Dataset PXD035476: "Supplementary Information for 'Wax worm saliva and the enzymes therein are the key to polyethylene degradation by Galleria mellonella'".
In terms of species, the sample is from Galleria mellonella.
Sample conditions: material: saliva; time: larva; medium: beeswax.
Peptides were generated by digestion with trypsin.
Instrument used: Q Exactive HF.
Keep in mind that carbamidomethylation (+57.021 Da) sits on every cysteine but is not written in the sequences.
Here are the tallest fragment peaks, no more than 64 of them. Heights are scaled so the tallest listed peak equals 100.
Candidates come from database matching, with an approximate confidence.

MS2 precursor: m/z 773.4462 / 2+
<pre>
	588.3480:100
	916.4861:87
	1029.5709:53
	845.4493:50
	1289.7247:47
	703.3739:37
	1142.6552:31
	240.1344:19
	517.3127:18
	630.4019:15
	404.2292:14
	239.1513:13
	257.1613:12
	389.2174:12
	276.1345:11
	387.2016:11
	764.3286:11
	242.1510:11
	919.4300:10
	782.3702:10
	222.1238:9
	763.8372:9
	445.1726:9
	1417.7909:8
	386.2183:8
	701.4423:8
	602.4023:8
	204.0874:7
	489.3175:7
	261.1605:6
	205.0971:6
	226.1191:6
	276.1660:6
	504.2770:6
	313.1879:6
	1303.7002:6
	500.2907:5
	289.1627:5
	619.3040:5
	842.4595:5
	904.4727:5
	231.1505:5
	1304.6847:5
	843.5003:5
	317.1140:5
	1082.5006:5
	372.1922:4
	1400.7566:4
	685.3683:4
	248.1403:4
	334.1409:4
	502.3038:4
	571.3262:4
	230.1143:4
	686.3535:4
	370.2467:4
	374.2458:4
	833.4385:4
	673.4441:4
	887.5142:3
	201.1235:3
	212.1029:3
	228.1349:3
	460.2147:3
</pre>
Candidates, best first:
  KQFLLAAAN(deam)AITQR - probable
Theoretical neutral mass: 1544.8675 Da; Precursor mass error: +6.7 ppm; Intensity explained: 78%; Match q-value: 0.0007; Residues whose order the peaks leave open: T12-R14
Peak assignments:
212.10: int. TQ-H2O
230.11: int. TQ
239.15: b2-H2O
240.13: b2-NH3
248.14: int. QF-CO
257.16: b2
261.16: int. FL
276.13: int. QF
374.25: int. FLL
386.22: b3-H2O
387.20: b3-NH3
389.22: int. QFL
404.23: b3
489.32: a4
500.29: b4-NH3
502.30: int. QFLL
517.31: b4
571.33: y5-NH3
588.35: y5
602.40: a5
630.40: b5
673.44: a6
685.37: y6-H2O
686.35: y6-NH3
701.44: b6
703.37: y6
843.50: b8
845.45: y8
916.49: y9
1029.57: b10
1142.66: b11
1289.72: y12
1400.76: y13-NH3
1417.79: y13